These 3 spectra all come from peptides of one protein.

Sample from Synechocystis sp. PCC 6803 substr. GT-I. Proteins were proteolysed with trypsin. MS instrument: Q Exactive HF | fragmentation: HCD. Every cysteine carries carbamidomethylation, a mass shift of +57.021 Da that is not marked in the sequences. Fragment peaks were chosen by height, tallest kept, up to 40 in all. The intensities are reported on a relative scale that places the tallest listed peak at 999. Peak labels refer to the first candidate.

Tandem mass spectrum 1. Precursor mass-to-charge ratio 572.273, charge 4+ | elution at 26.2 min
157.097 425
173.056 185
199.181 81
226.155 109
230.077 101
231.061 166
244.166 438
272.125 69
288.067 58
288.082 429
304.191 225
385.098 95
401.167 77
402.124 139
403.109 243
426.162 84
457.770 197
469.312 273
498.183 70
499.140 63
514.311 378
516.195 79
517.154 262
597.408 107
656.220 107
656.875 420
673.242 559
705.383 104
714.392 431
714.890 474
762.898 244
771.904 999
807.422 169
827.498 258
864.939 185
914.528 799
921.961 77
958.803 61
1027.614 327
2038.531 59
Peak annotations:
244.166 → y2 +PK
469.312 → y4 +PK
597.408 → y5 +K
827.498 → y7 +TE
914.528 → y8 +S
457.770 → y8++
1027.614 → y9 +L
514.311 → y9++
656.875 → y12++ +GDL
714.392 → y13++ +D
771.904 → y14++ +D
807.422 → y15++ +A
864.939 → y16++ +D
921.961 → y17++ +N
157.097 → b2 +GV
272.125 → b3 +D
673.242 → b7
226.155 → y2-H2O
705.383 → y13-H2O++
762.898 → y14-H2O++
426.162 → b5-H2O
656.220 → b7-NH3
173.056 → internal DG
230.077 → internal DN
231.061 → internal DD
288.082 → internal DGD
401.167 → internal DGDL
402.124 → internal DGDN
403.109 → internal DDGD
714.890 → y13++ 13C
Peptide call: GVDGDNDADDGDLLSTEKPKPK
Assignment confidence: confident, 99%
Also possible: n/a

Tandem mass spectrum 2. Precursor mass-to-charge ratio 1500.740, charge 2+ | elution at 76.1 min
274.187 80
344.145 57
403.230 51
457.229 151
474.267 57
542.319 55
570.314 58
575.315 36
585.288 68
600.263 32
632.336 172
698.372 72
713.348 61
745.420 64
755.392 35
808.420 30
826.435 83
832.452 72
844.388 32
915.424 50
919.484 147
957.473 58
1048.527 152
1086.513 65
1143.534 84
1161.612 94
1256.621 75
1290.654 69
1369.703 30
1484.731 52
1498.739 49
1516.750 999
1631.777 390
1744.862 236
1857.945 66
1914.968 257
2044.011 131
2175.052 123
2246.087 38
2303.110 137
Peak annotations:
274.187 → y2 +VR
403.230 → y3 +E
474.267 → y4 +A
575.315 → y5 +T
632.336 → y6 +G
745.420 → y7 +L
832.452 → y8 +S
919.484 → y9 +S
1048.527 → y10 +E
1161.612 → y11 +I
1290.654 → y12 +E
1516.750 → y14 +PE
1631.777 → y15 +D
1744.862 → y16 +L
1857.945 → y17 +L
1914.968 → y18 +G
2044.011 → y19 +E
2175.052 → y20 +M
2246.087 → y21 +A
2303.110 → y22 +G
457.229 → b4
570.314 → b5 +I
698.372 → b6 +Q
755.392 → b7 +G
826.435 → b8 +A
957.473 → b9 +M
1086.513 → b10 +E
1143.534 → b11 +G
1256.621 → b12 +L
1369.703 → b13 +L
1484.731 → b14 +D
1498.739 → y14-H2O
808.420 → b8-H2O
542.319 → a5
344.145 → internal LDD
Peptide call: LLDDIQGAMEGLLDPEEIESSLGTAEVR
Assignment confidence: confident, 99%
Also possible: n/a

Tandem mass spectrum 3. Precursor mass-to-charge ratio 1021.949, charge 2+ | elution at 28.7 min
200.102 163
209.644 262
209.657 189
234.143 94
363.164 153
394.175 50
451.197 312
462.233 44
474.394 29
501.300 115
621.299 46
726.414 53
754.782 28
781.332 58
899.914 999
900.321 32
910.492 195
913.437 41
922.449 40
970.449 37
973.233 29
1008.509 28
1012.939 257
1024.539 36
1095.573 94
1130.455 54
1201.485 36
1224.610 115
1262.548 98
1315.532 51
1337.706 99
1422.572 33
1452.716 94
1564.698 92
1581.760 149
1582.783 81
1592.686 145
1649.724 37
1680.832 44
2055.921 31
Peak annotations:
234.143 → y2 +SK
394.175 → y3 +C
451.197 → y4 +G
621.299 → y6 +GI
781.332 → y7 +C
1130.455 → y10 +GYE
1201.485 → y11 +A
1315.532 → y12 +N
899.914 → y16++
913.437 → b8
970.449 → b9 +G
1262.548 → b11 +YE
1422.572 → b12 +C
1592.686 → b14 +GI
1649.724 → b15 +G
1564.698 → a14
1012.939 → parent-H2O++
Peptide call: EDVREVNAGYECGIGCSK
Assignment confidence: confident, 99%
Also possible: n/a

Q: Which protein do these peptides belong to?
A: Translation initiation factor IF-2 (infB, P72689).

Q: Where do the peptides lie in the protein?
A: GVDGDNDADDGDLLSTEKPKPK (272-293), LLDDIQGAMEGLLDPEEIESSLGTAEVR (885-912), EDVREVNAGYECGIGCSK (960-977).

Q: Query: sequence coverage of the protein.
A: Of the 1001 residues in the protein, the peptides cover 68, or 7%.